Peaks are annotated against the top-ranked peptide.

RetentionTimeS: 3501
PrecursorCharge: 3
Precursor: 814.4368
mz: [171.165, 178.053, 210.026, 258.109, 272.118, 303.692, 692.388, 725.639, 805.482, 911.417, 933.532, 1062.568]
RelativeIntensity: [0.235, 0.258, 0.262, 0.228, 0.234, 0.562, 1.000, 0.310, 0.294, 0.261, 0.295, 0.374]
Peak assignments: 692.39 [y_6], 805.48 [y_7 +L], 933.53 [y_8 +Q], 1062.57 [y_9 +E], 258.11 [internal EQ]
Call: AAVYEISNYIVGVEQLTTTTLR (60%)

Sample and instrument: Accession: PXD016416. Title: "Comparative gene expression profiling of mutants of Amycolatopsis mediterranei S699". Source species: Amycolatopsis mediterranei S699. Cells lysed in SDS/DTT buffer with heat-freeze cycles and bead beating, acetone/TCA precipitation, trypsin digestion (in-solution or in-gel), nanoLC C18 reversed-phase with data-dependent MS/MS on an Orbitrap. Experimental condition: material: cells. The digest was prepared with trypsin. Mass spectrometer: Q Exactive.